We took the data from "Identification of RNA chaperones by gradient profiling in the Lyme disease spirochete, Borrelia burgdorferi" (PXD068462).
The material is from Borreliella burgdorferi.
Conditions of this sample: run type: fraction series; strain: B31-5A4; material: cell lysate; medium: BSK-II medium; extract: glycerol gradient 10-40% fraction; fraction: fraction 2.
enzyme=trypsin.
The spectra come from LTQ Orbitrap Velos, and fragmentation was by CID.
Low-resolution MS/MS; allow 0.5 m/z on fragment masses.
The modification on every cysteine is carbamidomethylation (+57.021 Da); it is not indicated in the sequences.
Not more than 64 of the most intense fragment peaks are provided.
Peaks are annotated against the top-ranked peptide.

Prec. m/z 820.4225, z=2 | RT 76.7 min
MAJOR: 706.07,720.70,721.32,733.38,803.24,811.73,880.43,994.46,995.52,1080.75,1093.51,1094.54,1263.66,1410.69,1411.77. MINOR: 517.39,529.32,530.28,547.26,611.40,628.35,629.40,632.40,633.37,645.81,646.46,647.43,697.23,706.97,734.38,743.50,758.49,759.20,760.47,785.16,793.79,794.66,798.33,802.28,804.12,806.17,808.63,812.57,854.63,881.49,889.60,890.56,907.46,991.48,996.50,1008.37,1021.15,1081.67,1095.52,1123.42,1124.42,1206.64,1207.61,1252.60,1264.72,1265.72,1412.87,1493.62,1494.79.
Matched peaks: 517.39 (y4) | 529.32 (b5-18) | 547.26 (b5) | 628.35 (b6-18) | 632.40 (y5) | 633.37 (y5 iso1) | 646.46 (b6) | 647.43 (b6 iso1) | 706.07 (y12(2+)) | 733.38 (y6) | 734.38 (y6 iso1) | 743.50 (b7-17) | 760.47 (b7) | 811.73 (precursor-18(2+)) | 880.43 (y7) | 881.49 (y7 iso1) | 890.56 (b8-17) | 907.46 (b8) | 991.48 (b9-17) | 994.46 (y8) | 995.52 (y8 iso1) | 1008.37 (b9) | 1093.51 (y9) | 1094.54 (y9 iso1) | 1123.42 (b10) | 1124.42 (b10 iso1) | 1206.64 (y10) | 1207.61 (y10 iso1) | 1252.60 (b11) | 1263.66 (y11) | 1264.72 (y11 iso1) | 1410.69 (y12) | 1411.77 (y12 iso1) | 1493.62 (b13) | 1494.79 (b13 iso1)
Candidate peptides: {"TQFGLVNFTDEQIK": "firm"}
Modifications: none
Precursor error: +3.1 ppm
Share of listed intensity explained: 66%
Cleavages seen: 11 of 13
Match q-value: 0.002
Protein: Basic membrane protein (BB_0108, O51135)
Location: 95-108
Protein's organism: Borreliella burgdorferi
Residues whose order the peaks leave open: T1-Q2, Q12-I13